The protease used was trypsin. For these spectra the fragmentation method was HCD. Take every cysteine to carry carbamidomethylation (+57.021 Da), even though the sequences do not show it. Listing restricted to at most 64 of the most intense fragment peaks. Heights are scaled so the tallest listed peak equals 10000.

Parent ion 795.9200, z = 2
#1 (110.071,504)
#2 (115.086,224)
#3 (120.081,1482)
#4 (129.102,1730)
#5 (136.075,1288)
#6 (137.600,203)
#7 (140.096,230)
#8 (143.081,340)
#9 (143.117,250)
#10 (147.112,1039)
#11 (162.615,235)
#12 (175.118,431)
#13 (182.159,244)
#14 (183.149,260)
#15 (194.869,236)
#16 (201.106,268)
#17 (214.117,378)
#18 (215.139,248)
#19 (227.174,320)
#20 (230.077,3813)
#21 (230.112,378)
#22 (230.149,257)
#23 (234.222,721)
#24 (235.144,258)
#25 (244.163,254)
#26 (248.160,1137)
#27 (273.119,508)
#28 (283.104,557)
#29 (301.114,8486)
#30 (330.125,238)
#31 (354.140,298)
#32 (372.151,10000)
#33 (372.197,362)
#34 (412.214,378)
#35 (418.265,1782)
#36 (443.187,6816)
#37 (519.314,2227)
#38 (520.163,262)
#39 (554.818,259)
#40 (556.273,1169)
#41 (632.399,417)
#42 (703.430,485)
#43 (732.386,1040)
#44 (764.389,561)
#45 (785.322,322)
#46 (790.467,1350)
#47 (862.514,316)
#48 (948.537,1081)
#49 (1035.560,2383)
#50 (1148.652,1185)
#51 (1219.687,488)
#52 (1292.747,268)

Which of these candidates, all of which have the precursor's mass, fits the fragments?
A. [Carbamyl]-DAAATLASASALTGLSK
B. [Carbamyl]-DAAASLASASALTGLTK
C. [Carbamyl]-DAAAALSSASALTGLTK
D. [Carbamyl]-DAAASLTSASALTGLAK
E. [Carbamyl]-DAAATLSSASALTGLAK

C

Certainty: 0.99
Peak assignments: int AA-CO = 115.086 | y1-H2O = 129.102 | int AA = 143.081 | y1 = 147.112 | int AAA = 214.117 | int LT = 215.139 | b2 = 230.077 | int ASA = 230.112 | y2-H2O = 230.149 | y2 = 248.160 | a3 = 273.119 | b3-H2O = 283.104 | b3 = 301.114 | b4-H2O = 354.140 | b4 = 372.151 | y4 = 418.265 | b5 = 443.187 | y5 = 519.314 | b6 = 556.273 | y6 = 632.399 | y7 = 703.430 | y8 = 790.467 | y10 = 948.537 | y11 = 1035.560 | y12 = 1148.652 | y13 = 1219.687